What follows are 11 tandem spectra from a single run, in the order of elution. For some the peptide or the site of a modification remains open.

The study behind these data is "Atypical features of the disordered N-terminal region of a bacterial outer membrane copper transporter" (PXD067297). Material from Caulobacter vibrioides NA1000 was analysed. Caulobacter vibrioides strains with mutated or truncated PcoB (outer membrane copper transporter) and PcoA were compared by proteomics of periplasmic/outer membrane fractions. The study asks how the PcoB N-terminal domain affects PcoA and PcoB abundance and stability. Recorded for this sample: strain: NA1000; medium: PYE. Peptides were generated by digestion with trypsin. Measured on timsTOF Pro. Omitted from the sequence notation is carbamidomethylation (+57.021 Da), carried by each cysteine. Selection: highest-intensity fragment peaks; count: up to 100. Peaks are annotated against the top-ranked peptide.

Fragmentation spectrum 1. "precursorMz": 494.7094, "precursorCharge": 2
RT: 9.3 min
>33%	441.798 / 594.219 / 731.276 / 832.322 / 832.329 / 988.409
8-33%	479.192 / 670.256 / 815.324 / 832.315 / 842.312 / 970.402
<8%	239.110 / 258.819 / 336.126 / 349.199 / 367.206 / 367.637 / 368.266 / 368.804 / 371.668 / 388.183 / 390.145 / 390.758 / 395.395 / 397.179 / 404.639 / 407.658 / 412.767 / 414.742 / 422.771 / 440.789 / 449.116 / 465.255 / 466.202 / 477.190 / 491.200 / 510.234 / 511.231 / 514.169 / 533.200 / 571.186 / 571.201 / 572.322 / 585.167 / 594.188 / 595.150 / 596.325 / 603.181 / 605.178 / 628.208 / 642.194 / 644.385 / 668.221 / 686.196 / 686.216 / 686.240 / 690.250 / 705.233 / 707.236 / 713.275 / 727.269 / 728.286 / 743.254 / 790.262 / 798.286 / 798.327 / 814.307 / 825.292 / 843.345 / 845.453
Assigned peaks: y6 = 731.276, p = 988.409, y7 = 832.322, y5 = 594.219, y4 = 479.192, b8 = 842.312, b6 = 670.256, y6-H2O = 713.275, y7-H2O²⁺ = 407.658, b5 = 510.234, y8²⁺ = 466.202, y7-H2O = 814.307, internal THDC = 514.169, b7 = 727.269
Possible identities:
1. GVTHDCGDK, confident, 99%
Monoisotopic mass: 987.4080 Da

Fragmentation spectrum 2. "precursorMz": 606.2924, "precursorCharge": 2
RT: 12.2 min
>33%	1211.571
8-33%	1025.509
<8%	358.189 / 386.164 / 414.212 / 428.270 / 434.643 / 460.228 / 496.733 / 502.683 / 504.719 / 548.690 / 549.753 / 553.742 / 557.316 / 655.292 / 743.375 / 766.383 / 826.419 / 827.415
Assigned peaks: p = 1211.571, y9 = 1025.509, y4 = 557.316, y3 = 428.270, b4 = 386.164, y7 = 826.419
Possible identities:
1. ADAQPGDERPR, likely, 70%

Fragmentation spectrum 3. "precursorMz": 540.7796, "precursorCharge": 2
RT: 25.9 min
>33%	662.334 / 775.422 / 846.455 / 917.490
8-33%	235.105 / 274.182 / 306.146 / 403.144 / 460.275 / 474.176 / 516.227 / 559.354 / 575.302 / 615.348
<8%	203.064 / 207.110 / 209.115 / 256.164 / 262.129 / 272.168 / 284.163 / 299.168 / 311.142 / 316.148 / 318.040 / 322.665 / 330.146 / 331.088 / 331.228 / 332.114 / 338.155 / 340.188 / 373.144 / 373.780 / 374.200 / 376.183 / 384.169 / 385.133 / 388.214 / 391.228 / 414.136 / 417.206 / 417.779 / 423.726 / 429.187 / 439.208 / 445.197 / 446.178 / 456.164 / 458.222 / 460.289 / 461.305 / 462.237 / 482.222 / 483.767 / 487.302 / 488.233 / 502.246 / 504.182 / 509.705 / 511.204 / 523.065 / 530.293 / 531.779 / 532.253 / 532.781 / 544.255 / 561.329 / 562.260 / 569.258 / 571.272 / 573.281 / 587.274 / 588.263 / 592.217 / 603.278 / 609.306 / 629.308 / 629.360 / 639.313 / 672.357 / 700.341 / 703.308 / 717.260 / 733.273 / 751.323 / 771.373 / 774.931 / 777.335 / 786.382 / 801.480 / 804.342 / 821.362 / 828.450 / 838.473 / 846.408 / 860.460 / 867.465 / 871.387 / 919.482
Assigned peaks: y8 = 846.455, y6 = 662.334, y7 = 775.422, y9 = 917.490, y5 = 575.302, y4 = 460.275, b2 = 235.105, b3 = 306.146, internal SDEA = 403.144, y3 = 331.228, p-H2O²⁺ = 531.779, y8-H2O = 828.450, y6-H2O²⁺ = 322.665, y8²⁺ = 423.726, y7²⁺ = 388.214, a2 = 207.110, b6-H2O = 603.278, internal SD = 203.064, internal LSD = 316.148, internal AAL = 256.164, b8 = 821.362
Possible identities:
1. YAALSDEALK, confident, 99%
Monoisotopic mass: 1079.5499 Da

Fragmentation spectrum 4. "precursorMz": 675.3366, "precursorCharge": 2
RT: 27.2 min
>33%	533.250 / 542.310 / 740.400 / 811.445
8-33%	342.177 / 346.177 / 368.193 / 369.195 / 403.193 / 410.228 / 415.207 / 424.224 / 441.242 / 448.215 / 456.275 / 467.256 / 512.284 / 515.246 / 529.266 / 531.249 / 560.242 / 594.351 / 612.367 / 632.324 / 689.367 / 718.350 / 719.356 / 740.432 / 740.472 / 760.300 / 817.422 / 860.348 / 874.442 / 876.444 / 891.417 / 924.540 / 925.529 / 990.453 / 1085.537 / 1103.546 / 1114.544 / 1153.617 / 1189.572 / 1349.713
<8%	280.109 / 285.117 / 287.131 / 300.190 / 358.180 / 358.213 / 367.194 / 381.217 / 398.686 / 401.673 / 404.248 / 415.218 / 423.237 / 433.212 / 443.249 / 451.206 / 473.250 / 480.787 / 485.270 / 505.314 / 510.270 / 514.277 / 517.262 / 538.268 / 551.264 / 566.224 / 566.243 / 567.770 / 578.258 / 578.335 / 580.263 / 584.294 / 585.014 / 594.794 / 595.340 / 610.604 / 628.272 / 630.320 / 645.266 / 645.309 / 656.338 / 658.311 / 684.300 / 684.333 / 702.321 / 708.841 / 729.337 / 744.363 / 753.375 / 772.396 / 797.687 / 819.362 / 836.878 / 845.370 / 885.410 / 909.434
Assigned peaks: y6 = 533.250, b12 = 1103.546, b8 = 817.422, b12-H2O = 1085.537, b4 = 342.177, y12-H2O = 1189.572, y6-H2O = 515.246, y7 = 632.324, b7 = 718.350, y9-H2O = 891.417, b9 = 874.442, b5-NH3 = 424.224, b5 = 441.242, b6-NH3 = 538.268, y9 = 909.434, b5-H2O = 423.237
Possible identities:
1. AAQAVNYVGAGTVE, probable, 90%
Monoisotopic mass: 1348.6623 Da

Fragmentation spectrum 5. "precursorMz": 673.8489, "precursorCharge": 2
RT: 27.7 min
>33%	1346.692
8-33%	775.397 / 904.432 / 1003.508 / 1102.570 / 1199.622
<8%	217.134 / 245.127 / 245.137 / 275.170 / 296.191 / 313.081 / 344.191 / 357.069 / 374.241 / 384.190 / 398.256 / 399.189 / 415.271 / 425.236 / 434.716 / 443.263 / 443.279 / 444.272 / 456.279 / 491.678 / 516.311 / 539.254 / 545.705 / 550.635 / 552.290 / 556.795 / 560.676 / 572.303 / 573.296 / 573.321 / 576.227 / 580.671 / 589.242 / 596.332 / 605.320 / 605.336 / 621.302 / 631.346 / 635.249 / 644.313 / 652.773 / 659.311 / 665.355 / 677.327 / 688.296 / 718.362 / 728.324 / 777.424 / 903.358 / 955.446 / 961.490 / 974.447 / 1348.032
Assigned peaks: p = 1346.692, y13 = 1199.622, y9 = 775.397, y10 = 904.432, y12 = 1102.570, y11 = 1003.508, b3 = 344.191, b2 = 245.127, y7 = 631.346, y8 = 718.362, y6 = 516.311, b5 = 572.303, internal PVVQ[Deamidated] = 425.236, b4 = 443.263, y4 = 374.241, a2 = 217.134, y3 = 275.170, b10-H2O = 955.446, a4 = 415.271
Possible identities:
1. FPVVQ[Deamidated]GSDAAVGAK, confident, 99%
Monoisotopic mass: 1345.6878 Da

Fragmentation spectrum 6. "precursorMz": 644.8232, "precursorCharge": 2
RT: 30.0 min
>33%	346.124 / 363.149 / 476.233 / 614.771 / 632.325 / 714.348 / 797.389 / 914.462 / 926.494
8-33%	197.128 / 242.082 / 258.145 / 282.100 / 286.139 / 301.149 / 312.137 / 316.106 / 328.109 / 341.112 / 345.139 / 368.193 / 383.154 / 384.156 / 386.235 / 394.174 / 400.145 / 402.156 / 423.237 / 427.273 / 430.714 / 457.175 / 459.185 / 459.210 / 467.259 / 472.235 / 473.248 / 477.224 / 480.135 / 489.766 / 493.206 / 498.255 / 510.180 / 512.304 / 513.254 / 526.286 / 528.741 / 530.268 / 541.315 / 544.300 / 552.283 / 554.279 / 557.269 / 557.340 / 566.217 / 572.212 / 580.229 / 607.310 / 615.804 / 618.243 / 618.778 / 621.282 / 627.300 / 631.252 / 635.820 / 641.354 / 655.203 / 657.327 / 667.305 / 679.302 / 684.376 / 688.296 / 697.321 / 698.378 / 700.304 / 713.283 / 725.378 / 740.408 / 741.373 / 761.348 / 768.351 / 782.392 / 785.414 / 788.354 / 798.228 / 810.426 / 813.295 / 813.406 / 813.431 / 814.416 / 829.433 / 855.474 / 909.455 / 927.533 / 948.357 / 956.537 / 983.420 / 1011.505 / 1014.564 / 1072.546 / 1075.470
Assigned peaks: b10 = 926.494, b8 = 714.348, y4 = 476.233, y3 = 363.149, y3-NH3 = 346.124, y6 = 632.325, b7 = 657.327, b8-NH3 = 697.321, y4-NH3 = 459.210, a9 = 785.414, b10-NH3 = 909.455, y3-H2O = 345.139, internal GLD = 286.139, b5 = 472.235, p-H2O²⁺ = 635.820, b9 = 813.406, internal SGL = 258.145
Possible identities:
1. VSGLDGQGVLSQE, possible, 45%

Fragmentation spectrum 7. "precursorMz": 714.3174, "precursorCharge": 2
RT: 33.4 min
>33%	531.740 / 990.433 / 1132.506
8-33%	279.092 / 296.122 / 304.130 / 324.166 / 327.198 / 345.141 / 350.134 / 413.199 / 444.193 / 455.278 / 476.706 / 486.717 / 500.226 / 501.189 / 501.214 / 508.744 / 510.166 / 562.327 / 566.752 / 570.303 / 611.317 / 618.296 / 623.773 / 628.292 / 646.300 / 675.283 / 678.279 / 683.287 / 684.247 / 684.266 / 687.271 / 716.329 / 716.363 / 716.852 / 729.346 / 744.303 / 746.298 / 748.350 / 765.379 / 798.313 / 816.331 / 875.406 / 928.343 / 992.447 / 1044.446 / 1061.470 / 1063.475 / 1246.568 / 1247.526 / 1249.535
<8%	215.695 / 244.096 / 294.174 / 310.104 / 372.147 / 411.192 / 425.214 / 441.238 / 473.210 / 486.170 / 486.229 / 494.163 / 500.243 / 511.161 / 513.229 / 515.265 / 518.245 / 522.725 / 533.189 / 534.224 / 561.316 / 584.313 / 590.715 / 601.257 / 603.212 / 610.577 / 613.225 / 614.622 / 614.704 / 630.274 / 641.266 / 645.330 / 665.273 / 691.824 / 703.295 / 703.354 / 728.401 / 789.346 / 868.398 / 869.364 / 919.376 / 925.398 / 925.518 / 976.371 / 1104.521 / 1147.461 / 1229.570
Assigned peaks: b10 = 990.433, b12 = 1132.506, b9 = 875.406, internal TQD = 345.141, b7 = 646.300, y2 = 296.122, b11 = 1061.470, b11-NH3 = 1044.446, y3-NH3 = 350.134, internal PGGMT = 444.193, b7-H2O = 628.292, internal DAAN = 372.147, b6 = 515.265
Possible identities:
1. VFGPGGMTQDAANY, confident, 99%
Monoisotopic mass: 1426.6187 Da

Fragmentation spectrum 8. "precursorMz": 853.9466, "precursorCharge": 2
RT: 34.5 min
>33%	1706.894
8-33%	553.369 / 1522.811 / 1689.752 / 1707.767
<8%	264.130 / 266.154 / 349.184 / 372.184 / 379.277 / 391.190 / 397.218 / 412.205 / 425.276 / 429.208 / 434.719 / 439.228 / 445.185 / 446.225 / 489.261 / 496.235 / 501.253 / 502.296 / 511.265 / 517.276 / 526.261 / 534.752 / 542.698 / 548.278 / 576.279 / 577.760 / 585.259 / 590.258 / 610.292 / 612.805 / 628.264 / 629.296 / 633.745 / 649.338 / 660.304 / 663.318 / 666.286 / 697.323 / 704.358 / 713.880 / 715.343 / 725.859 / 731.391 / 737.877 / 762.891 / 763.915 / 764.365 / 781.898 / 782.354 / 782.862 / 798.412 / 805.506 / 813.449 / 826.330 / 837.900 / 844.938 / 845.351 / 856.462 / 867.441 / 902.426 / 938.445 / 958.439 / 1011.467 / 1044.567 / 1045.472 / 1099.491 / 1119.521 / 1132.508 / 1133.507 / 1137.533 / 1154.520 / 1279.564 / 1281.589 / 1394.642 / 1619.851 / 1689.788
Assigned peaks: y13 = 1522.811, y5 = 553.369, y14 = 1619.851, b10 = 1154.520, p-H2O²⁺ = 844.938, b6 = 663.318, b3-H2O = 264.130, b10²⁺ = 577.760, b13-H2O²⁺ = 715.343, b5 = 526.261, b8 = 938.445, y9 = 1044.567
Possible identities:
1. SPPPFHQFSEPPVIK, possible, 45%

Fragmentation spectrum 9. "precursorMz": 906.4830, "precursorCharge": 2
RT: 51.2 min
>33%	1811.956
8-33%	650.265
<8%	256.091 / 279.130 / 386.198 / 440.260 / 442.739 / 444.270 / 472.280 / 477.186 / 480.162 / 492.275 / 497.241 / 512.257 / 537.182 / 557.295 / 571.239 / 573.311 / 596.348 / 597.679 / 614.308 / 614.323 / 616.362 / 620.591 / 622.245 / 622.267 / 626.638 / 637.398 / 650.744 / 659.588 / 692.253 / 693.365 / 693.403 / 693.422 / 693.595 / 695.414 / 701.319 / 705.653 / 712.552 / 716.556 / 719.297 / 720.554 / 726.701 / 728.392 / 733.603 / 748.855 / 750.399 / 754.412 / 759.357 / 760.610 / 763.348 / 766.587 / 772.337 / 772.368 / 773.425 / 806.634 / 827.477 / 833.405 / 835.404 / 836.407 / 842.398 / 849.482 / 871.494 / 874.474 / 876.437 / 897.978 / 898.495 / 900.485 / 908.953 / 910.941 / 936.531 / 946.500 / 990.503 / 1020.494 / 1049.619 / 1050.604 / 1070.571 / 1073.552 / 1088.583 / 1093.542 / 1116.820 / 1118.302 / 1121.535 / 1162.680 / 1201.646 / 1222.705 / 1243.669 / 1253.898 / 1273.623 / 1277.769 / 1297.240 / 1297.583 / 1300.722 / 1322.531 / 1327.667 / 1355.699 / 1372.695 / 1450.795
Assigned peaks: p = 1811.956, b7 = 650.265, y4 = 440.260, y9 = 849.482, y10 = 936.531, b9 = 876.437, b8 = 763.348, y7 = 693.403, b6 = 537.182, y6 = 596.348, b15-NH3 = 1355.699, y11 = 1049.619, b14 = 1273.623, b11 = 1020.494, y12 = 1162.680, p-NH3²⁺ = 897.978, b5 = 480.162, b15 = 1372.695
Possible identities:
1. HN[Ammonia-loss]GGMGLLLSGVPGVPPAR, likely, 65%

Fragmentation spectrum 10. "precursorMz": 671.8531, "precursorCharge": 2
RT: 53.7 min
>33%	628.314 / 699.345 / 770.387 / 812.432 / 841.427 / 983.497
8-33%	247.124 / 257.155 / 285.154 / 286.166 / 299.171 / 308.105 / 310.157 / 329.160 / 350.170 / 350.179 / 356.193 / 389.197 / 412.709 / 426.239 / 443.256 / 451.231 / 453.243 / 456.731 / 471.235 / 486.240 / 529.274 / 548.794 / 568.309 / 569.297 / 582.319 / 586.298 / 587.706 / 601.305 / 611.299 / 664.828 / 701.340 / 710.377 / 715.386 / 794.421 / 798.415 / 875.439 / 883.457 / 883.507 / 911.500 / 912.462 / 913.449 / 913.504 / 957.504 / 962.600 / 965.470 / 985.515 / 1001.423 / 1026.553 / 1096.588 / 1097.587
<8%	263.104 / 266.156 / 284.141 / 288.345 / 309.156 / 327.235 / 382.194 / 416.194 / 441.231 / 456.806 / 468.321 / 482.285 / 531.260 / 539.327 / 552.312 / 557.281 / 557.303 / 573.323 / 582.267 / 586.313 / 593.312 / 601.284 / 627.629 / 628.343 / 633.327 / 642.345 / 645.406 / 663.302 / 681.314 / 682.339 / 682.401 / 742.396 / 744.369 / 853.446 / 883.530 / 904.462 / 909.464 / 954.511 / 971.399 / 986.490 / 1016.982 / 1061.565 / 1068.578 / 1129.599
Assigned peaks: b12 = 983.497, b10 = 841.427, b11 = 912.462, b6 = 453.243, b4 = 285.154, b9 = 710.377, b13 13C = 1097.587, b13 = 1096.588, b12-H2O = 965.470, y6 = 633.327, b8-H2O = 593.312, y12 = 1129.599
Possible identities:
1. AAAAPASAVMAALVE, confident, 99%
Monoisotopic mass: 1341.6962 Da

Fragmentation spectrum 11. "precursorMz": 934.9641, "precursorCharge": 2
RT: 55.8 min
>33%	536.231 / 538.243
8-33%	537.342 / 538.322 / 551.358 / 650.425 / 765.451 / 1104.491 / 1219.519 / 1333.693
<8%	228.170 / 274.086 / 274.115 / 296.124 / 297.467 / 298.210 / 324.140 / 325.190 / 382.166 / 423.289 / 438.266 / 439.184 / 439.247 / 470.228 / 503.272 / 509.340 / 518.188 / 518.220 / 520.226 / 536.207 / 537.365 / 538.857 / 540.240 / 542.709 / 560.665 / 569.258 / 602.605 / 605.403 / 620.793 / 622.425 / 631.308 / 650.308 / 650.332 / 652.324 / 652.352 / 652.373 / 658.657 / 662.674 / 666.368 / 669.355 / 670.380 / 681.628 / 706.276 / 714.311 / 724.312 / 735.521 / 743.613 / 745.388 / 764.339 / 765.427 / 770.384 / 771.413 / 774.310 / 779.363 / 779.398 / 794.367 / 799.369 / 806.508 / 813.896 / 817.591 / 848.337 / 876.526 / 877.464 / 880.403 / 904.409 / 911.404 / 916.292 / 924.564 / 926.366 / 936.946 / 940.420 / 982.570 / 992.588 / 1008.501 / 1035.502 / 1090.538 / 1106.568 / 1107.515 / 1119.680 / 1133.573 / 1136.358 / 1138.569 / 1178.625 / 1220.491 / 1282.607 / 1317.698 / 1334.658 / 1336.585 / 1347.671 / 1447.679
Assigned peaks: y5 = 536.231, b6 = 537.342, b8 = 765.451, b7 = 650.425, b13 = 1333.693, y11 = 1219.519, internal PVILD = 538.322, y10 = 1104.491, y7 = 764.339, internal PQDDL = 569.258, b4 = 325.190, y4 = 439.184, y6-H2O = 631.308, y5-H2O = 518.220, y3 = 382.166
Possible identities:
1. AGVPVILDPQDDLPGSFE, probable, 90%
Monoisotopic mass: 1867.9204 Da